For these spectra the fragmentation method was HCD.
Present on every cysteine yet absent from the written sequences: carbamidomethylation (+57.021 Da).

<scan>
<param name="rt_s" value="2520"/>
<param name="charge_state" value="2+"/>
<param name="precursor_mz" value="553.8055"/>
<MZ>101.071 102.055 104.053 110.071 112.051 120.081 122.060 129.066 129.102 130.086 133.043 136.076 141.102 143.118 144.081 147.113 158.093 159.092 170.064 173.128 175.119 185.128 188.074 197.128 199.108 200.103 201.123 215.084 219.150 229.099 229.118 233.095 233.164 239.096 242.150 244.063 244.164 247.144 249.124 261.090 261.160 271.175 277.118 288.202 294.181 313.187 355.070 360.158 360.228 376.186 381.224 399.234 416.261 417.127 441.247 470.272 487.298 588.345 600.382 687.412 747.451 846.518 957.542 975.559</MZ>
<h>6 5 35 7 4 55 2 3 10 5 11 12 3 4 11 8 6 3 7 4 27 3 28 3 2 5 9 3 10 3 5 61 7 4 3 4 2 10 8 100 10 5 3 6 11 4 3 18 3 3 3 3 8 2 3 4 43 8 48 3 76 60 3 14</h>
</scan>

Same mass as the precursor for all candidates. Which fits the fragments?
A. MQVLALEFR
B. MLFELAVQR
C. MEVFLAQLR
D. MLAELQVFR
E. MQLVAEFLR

Choose C, MEVFLAQLR. Matching b and y ions: 2 for A, 2 for B, 10 for C, 2 for D and 3 for E.

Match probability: 0.99
Labelled peaks: 261.090 [b2], 747.451 [y6], 233.095 [a2], 846.518 [y7], 120.081 [imm F], 600.382 [y5], 487.298 [y4], 104.053 [imm M], 175.119 [y1], 360.158 [b3], 975.559 [y8], 261.160 [internal-FL], 247.144 [internal-VF], 219.150 [internal-VF-CO], 201.123 [internal-EV-CO], 416.261 [y3], 233.164 [internal-FL-CO], 288.202 [y2], 158.093 [y1-NH3], 101.071 [imm Q], 200.103 [internal-AQ], 271.175 [y2-NH3], 102.055 [imm E], 229.118 [internal-EV], 313.187 [internal-LAQ], 470.272 [y4-NH3], 376.186 [internal-EVF], 399.234 [y3-NH3], 957.542 [y8-H2O], 185.128 [internal-LA], 360.228 [internal-VFL], 242.150 [internal-QL]